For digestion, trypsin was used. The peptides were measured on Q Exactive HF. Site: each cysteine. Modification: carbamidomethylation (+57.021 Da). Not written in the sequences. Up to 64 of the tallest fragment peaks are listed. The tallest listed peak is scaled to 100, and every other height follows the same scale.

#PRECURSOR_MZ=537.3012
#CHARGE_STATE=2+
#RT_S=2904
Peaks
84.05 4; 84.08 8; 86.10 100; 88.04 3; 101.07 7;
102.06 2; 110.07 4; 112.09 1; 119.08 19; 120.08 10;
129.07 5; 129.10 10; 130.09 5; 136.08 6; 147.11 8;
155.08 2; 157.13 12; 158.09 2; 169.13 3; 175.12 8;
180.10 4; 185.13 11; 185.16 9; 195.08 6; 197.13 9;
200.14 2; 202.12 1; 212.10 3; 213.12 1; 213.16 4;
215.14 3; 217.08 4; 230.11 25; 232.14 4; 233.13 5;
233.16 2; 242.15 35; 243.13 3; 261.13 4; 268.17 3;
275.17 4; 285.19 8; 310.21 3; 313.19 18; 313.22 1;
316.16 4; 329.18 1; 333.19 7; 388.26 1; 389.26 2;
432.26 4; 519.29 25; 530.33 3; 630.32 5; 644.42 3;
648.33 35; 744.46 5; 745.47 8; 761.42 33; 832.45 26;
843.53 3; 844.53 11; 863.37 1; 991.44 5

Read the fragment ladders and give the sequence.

The precursor ion (m/z 537.3012, charge 2+) has a neutral mass of 1072.588 Da.

The y series is read from the C-terminus and starts from water plus a proton (19.018):
y1 175.12: +156.10 = R
y2 232.14: +57.02 = G
y3 333.19: +101.05 = T
y4 432.26: +99.07 = V
y5 519.29: +87.03 = S
y6 648.33: +129.04 = E
y7 761.42: +113.09 = L/I
y8 832.45: +71.03 = A
Last y ion to MH+: 241.15 = possibly L/I + Q (order not shown)

Reading from the N-terminal end, the b series starts at a proton (1.007):
b ion 129.07: +128.06 = possibly Q, or A + G (order not shown)
b ion 242.15: +113.08 = L/I
b ion 313.19: +71.04 = A

What the steps support is (128.06 Da)LALESVTGR; they leave the rest open. Read L as L or I.

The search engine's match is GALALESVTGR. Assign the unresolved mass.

128.06: GA, 128.059 by calculation
Calculated mass 1072.588 Da; observed 1072.588 Da.

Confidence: secure, 98%
Peak annotations:
  175.12 y1
  232.14 y2
  333.19 y3
  432.26 y4
  519.29 y5
  648.33 y6
  761.42 y7
  832.45 y8
  129.07 b2
  242.15 b3
  313.19 b4
  158.09 y1-NH3
  316.16 y3-NH3
  630.32 y6-H2O
  101.07 a2
  285.19 a4
  157.13 int AL-CO
  185.13 int AL
  215.14 int LE-CO
  217.08 int ES
  243.13 int LE
  84.05 imm. E-H2O
  86.10 imm. L/I
  102.06 imm. E
  112.09 imm. R-NH3
Probable co-eluting peptide: TQVTLAALGAK [z=2] - y1 147.11, b2 230.11, y3 275.17, b3 329.18, y4 388.26, y6 530.33, y8 744.46, y9 843.53